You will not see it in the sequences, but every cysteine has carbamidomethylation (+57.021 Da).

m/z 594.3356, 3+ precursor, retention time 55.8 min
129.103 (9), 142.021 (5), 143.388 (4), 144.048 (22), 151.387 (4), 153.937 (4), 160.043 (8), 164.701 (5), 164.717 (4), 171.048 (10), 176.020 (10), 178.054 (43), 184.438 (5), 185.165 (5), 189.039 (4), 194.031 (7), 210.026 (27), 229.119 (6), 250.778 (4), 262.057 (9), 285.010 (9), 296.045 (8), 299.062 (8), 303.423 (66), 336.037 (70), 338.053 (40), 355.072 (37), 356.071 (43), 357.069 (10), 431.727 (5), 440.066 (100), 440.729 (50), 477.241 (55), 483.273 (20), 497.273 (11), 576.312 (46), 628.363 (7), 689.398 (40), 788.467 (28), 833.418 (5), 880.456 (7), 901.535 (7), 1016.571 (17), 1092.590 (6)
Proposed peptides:
#1 LDKSAIHDIVLVGGSTR, probability 0.99
Modified residues: none
Elemental formula: C77H133N23O25
Monoisotopic mass: 1779.9843 Da
Precursor error: +0.4 ppm
Backbone bonds with an ion: 8 of 16
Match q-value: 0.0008
Species: Drosophila virilis
Observed mass: 1779.985 Da
Ions assigned:
b2: 229.119
b8-H2O++: 431.727
b8++: 440.729
y5: 477.241
b9++: 497.273
y6: 576.312
b6: 628.363
y7: 689.398
y8: 788.467
b8: 880.456
y9: 901.535
y10: 1016.571
b10: 1092.590

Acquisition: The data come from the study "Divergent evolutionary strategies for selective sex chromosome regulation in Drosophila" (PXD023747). This one is from Drosophila virilis. FLAG pull-down; on-bead trypsin digestion, reduction, alkylation, desalting; Ultimate 3000 nanoLC, 15 cm ReproSil C18-AQ column, 50-min acetonitrile gradient; Q Exactive HF, data-dependent top-10 acquisition, label-free. Protease used: trypsin. The fragmentation method was HCD, and the measurements were made on Q Exactive HF.